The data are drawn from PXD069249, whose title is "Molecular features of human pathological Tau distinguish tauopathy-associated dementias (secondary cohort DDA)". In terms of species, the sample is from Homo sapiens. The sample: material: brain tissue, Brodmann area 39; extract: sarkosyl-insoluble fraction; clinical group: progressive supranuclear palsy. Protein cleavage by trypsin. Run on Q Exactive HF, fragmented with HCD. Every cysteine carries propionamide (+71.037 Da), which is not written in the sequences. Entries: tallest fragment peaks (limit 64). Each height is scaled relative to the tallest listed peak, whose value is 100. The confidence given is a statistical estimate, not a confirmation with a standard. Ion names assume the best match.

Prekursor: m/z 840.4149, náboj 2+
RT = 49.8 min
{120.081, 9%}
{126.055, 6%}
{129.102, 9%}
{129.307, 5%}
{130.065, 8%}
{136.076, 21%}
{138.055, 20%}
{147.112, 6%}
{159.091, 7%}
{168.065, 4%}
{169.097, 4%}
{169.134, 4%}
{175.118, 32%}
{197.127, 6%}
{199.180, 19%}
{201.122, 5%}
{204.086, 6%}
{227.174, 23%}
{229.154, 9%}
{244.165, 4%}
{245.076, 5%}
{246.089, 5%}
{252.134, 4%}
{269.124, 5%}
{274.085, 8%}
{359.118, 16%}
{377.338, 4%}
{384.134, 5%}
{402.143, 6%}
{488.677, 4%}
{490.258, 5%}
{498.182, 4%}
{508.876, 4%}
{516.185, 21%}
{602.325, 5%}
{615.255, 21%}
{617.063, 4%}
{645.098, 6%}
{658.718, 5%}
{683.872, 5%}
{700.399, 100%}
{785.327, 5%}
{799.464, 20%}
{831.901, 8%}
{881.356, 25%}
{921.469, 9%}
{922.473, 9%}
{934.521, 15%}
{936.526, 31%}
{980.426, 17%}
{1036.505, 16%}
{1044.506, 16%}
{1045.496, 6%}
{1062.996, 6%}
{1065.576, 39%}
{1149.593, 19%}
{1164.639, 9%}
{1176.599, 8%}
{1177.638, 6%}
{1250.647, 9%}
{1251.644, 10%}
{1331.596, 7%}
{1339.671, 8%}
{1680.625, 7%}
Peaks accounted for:
175.12: y1
490.26: y4
700.40: y6
799.46: y7
936.53: y8
1065.58: y9
1164.64: y10
274.09: b2
402.14: b3
516.19: b4
615.26: b5
881.36: b7
980.43: b8
384.13: b3-H2O
246.09: a2
831.90: parent-NH3++
169.13: VP-CO internal
197.13: VP internal
201.12: LS internal
First choice: [Formyl]-NMQNVEHVPLSLDR (prob. 0.85)
Mods: formylation on the N-terminus | Mass error: +3.3 ppm | Matched intensity: 49% | Bonds covered: 9 of 13 | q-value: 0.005 | Organism: Homo sapiens | Order not fixed by the main ion series: N1-M2, P9-L10, S11-D13